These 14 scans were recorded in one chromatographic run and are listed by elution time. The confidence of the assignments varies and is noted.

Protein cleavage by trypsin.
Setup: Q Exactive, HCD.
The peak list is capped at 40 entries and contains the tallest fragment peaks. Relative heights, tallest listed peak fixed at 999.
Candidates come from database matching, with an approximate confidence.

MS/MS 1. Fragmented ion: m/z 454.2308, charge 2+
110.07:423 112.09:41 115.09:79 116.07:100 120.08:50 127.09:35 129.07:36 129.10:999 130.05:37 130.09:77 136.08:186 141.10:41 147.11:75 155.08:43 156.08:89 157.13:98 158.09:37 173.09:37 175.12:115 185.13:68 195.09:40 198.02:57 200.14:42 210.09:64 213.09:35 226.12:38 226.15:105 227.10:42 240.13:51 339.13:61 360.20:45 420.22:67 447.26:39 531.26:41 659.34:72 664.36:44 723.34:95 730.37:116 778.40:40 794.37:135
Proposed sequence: IAEM[Oxidation]TAQK, probability 98%
Mods: oxidation on M4 | Precursor mass error: -1.1 ppm | Residues whose order the peaks leave open: E3-M4, T5-Q7
Assigned peaks:
- 129.10: y1-H2O
- 130.09: y1-NH3
- 147.11: y1
- 157.13: a2
- 185.13: b2
- 447.26: y4
- 659.34: y6-CH4SO
- 723.34: y6
- 730.37: y7-CH4SO
- 794.37: y7

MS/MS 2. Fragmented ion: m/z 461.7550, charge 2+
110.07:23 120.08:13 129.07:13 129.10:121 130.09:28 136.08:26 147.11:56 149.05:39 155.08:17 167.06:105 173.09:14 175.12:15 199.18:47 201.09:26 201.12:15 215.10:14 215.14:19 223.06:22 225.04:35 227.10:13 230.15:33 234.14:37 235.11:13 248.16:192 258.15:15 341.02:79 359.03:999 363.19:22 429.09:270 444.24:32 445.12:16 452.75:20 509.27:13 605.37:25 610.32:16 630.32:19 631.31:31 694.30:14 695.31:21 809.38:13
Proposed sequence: QALTYAQK, probability 90%
Mods: none | Precursor mass error: +3.8 ppm | Residues whose order the peaks leave open: Q1-L3, Y5-Q7
Assigned peaks:
- 129.10: y1-H2O
- 130.09: y1-NH3
- 136.08: imm(Y)
- 147.11: y1
- 258.15: y2-NH3
- 452.75: prec-H2O++
- 509.27: y4
- 610.32: y5
- 630.32: b6-H2O
- 631.31: b6-NH3

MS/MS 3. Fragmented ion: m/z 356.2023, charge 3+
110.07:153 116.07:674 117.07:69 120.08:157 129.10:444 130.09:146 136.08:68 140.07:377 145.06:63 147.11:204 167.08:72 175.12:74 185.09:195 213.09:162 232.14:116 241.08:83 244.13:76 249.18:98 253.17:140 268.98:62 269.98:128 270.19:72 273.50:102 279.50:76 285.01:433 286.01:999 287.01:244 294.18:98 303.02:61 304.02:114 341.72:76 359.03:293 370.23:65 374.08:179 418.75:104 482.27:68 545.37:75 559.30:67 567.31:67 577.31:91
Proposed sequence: ETPGHTALLK, probability 90%
Mods: none | Precursor mass error: +3.0 ppm | Residues whose order the peaks leave open: E1-T2, T6-L9
Assigned peaks:
- 110.07: imm(H)
- 129.10: y1-H2O
- 130.09: y1-NH3
- 147.11: y1
- 213.09: b2-H2O
- 279.50: y8+++
- 341.72: y6++
- 370.23: y7++
- 418.75: y8++
- 545.37: y5

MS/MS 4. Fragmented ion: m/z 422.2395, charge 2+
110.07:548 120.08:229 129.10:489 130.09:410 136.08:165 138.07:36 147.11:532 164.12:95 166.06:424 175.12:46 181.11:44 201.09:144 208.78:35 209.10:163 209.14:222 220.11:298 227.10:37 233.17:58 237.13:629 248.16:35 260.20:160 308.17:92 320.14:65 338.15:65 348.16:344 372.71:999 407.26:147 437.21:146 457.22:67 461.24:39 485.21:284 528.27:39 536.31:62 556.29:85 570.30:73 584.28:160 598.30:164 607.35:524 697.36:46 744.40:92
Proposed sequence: VHAEFIK, probability 99%
Mods: none | Precursor mass error: -0.7 ppm | Residues whose order the peaks leave open: none
Assigned peaks:
- 110.07: imm(H)
- 120.08: imm(F)
- 129.10: y1-H2O
- 130.09: y1-NH3
- 147.11: y1
- 181.11: HA-CO internal
- 201.09: AE internal
- 209.10: HA internal
- 209.14: a2
- 237.13: b2
- 260.20: y2
- 308.17: b3
- 320.14: HAE-H2O internal
- 338.15: HAE internal
- 348.16: AEF internal
- 372.71: y6++
- 407.26: y3
- 437.21: b4
- 461.24: AEFI internal
- 485.21: HAEF internal
- 536.31: y4
- 556.29: a5
- 584.28: b5
- 607.35: y5
- 744.40: y6

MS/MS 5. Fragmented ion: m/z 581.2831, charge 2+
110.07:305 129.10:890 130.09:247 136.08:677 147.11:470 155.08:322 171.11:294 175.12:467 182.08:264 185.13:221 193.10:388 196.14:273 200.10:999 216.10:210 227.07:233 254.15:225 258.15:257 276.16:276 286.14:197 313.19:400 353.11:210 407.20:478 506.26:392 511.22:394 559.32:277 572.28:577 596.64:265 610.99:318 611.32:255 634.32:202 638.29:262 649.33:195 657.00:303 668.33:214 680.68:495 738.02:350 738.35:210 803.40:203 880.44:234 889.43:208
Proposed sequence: QDGNLQVMEK, probability 50%; alternatively QDGNIQVMEK, probability 50%
The I/L forms fit the peaks equally well.
Assigned peaks, taking the likeliest candidate:
- 129.10: y1-H2O
- 130.09: y1-NH3
- 147.11: y1
- 216.10: a2
- 227.07: b2-NH3
- 258.15: y2-H2O
- 276.16: y2
- 407.20: y3
- 506.26: y4
- 511.22: b5-NH3
- 572.28: prec-H2O++
- 634.32: y5
- 638.29: b6-H2O

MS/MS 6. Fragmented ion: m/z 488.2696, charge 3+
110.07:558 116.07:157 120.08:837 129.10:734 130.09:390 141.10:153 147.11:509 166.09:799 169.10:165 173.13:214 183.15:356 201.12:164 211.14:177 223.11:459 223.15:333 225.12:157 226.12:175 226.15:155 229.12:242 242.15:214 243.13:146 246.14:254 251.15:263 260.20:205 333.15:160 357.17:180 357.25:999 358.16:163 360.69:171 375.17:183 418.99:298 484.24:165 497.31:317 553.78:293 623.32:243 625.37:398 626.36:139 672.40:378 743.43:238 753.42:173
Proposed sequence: HIKDEPASLDPIK, probability 99%
Mods: none | Precursor mass error: +2.9 ppm | Residues whose order the peaks leave open: H1-I2, K3-E5, S8-D10
Assigned peaks:
- 110.07: imm(H)
- 129.10: y1-H2O
- 130.09: y1-NH3
- 147.11: y1
- 223.15: a2
- 251.15: b2
- 260.20: y2
- 357.25: y3
- 360.69: b6++
- 484.24: PASLD internal
- 553.78: b10++
- 623.32: b5
- 672.40: y6
- 743.43: y7

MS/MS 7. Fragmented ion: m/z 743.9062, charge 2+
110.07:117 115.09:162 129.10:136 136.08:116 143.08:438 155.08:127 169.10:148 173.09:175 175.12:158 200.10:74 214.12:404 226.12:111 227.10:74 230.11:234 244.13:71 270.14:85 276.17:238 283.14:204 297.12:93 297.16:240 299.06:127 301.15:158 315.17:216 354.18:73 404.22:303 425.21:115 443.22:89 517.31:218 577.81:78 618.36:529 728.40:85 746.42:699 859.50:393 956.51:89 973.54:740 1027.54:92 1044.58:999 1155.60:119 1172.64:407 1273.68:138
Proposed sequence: AAATQANLQTLQTR, probability 99%
Mods: none | Precursor mass error: +5.3 ppm | Residues whose order the peaks leave open: none
Assigned peaks:
- 115.09: a2
- 143.08: b2
- 155.08: AT-H2O internal
- 173.09: AT internal
- 175.12: y1
- 200.10: QA internal
- 214.12: b3
- 226.12: AAT-H2O internal
- 230.11: TQ internal
- 244.13: AAT internal
- 276.17: y2
- 283.14: ATQ-H2O internal
- 297.16: b4-H2O
- 301.15: ATQ internal
- 315.17: b4
- 404.22: y3
- 425.21: b5-H2O
- 443.22: b5
- 517.31: y4
- 577.81: y10-H2O++
- 618.36: y5
- 728.40: y6-H2O
- 746.42: y6
- 859.50: y7
- 956.51: y8-NH3
- 973.54: y8
- 1044.58: y9
- 1155.60: y10-NH3
- 1172.64: y10
- 1273.68: y11

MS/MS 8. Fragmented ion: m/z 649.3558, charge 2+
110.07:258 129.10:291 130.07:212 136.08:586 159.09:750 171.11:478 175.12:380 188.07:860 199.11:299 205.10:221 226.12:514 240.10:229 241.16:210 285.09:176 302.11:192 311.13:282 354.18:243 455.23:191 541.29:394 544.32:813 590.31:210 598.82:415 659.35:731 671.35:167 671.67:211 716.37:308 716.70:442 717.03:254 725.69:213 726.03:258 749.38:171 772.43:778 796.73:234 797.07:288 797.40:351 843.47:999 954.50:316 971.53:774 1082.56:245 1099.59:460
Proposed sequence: TPQQALDAAVQR, probability 90%
Mods: none | Precursor mass error: +14.2 ppm | Residues whose order the peaks leave open: A8-Q11
Assigned peaks:
- 171.11: a2
- 175.12: y1
- 199.11: b2
- 226.12: PQ internal
- 354.18: PQQ internal
- 455.23: b4
- 541.29: y10-H2O++
- 544.32: y5
- 590.31: y11-NH3++
- 598.82: y11++
- 659.35: y6
- 772.43: y7
- 843.47: y8
- 954.50: y9-NH3
- 971.53: y9
- 1082.56: y10-NH3
- 1099.59: y10

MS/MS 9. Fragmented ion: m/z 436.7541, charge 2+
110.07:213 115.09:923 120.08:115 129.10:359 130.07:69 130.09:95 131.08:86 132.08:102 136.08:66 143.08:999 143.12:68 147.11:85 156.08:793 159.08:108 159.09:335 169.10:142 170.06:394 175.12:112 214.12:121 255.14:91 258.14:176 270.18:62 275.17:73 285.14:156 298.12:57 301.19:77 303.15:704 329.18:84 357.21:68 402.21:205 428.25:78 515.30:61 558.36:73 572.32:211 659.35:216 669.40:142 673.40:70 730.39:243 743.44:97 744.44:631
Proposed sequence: WQLAVQK, probability 90%
Mods: none | Precursor mass error: +2.4 ppm | Residues whose order the peaks leave open: W1-Q2, L3-V5
Assigned peaks:
- 129.10: y1-H2O
- 130.09: y1-NH3
- 147.11: y1
- 159.09: imm(W)
- 258.14: y2-NH3
- 275.17: y2
- 298.12: b2-NH3
- 357.21: y3-NH3
- 428.25: y4-NH3
- 558.36: y5
- 669.40: y6-NH3

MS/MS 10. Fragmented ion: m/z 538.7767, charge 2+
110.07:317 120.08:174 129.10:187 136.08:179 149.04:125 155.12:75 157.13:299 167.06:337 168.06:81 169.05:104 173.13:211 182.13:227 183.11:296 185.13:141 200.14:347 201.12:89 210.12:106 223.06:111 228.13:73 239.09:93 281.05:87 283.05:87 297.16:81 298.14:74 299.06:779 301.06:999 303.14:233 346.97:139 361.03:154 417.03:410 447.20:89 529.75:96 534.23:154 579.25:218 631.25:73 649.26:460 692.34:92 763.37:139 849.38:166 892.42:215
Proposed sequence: AIEALSMEGR, probability 90%
Mods: none | Precursor mass error: +5.2 ppm | Residues whose order the peaks leave open: A1-I2, S6-R10
Assigned peaks:
- 157.13: a2
- 185.13: b2
- 579.25: y5
- 692.34: y6
- 763.37: y7
- 892.42: y8

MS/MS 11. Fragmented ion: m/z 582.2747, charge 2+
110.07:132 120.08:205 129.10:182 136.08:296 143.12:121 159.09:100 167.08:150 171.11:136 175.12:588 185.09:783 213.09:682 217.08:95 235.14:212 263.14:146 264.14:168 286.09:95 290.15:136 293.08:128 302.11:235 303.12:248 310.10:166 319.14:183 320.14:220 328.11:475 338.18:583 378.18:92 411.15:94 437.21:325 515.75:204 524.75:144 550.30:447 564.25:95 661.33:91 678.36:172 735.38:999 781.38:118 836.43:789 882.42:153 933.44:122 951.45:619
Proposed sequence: DPDTGQLFDR, probability 99%
Mods: none | Precursor mass error: +8.1 ppm | Residues whose order the peaks leave open: none
Assigned peaks:
- 120.08: imm(F)
- 175.12: y1
- 185.09: a2
- 213.09: b2
- 217.08: DT internal
- 290.15: y2
- 310.10: b3-H2O
- 328.11: b3
- 411.15: b4-H2O
- 437.21: y3
- 515.75: y9-H2O++
- 524.75: y9++
- 550.30: y4
- 661.33: y5-NH3
- 678.36: y5
- 735.38: y6
- 836.43: y7
- 933.44: y8-H2O
- 951.45: y8

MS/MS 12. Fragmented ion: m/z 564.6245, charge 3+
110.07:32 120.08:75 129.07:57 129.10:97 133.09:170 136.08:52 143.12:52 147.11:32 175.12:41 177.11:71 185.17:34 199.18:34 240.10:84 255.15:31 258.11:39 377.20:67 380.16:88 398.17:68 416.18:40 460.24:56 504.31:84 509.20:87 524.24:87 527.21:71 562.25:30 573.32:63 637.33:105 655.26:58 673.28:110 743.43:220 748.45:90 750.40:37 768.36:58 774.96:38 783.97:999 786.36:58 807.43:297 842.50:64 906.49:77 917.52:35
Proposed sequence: EQGTEQLVGLIM[Oxidation]TEK, probability 99%
Mods: oxidation on M12 | Precursor mass error: +4.1 ppm | Residues whose order the peaks leave open: E1-Q2, G3-T4, E5-Q6, G9-I11, T13-E14
Assigned peaks:
- 129.10: y1-H2O
- 147.11: y1
- 240.10: b2-H2O
- 258.11: b2
- 377.20: y3
- 398.17: b4-H2O
- 416.18: b4
- 524.24: y4
- 527.21: b5-H2O
- 573.32: y5-CH4SO
- 655.26: b6-H2O
- 673.28: b6
- 743.43: y7-CH4SO
- 768.36: b7-H2O
- 786.36: b7
- 807.43: y7
- 842.50: y8-CH4SO
- 906.49: y8

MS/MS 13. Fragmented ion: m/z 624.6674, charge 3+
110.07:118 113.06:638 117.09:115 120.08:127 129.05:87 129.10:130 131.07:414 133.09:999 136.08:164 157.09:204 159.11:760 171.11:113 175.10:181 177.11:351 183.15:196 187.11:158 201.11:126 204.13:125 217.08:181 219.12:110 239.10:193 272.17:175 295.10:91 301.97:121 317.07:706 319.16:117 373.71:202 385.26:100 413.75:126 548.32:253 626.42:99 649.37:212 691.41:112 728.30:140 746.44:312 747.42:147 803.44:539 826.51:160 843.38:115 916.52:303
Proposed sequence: VATTDEEPILGPTYLPR, probability 99%
Mods: none | Precursor mass error: +6.8 ppm | Residues whose order the peaks leave open: V1-A2, T3-P8, P16-R17
Assigned peaks:
- 136.08: imm(Y)
- 171.11: b2
- 272.17: y2
- 373.71: y6++
- 385.26: y3
- 548.32: y4
- 649.37: y5
- 728.30: b7-H2O
- 803.44: y7
- 843.38: b8
- 916.52: y8

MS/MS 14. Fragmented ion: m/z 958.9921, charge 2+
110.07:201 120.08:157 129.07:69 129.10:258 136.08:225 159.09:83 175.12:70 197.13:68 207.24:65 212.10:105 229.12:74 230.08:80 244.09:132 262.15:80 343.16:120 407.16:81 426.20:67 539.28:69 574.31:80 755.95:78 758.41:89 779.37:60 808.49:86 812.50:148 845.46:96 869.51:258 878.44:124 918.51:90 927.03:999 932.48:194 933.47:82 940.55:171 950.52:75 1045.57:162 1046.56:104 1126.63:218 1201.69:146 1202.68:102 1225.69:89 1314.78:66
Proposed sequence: GDIDGAYVWAPVVNELAK, probability 90%
Mods: none | Precursor mass error: +0.9 ppm | Residues whose order the peaks leave open: G1-Y7, P11-K18
Assigned peaks:
- 129.10: y1-H2O
- 136.08: imm(Y)
- 159.09: imm(W)
- 244.09: DGA internal
- 343.16: VNE internal
- 407.16: DGAY internal
- 539.28: PVVNE internal
- 869.51: y8
- 940.55: y9
- 1126.63: y10
- 1225.69: y11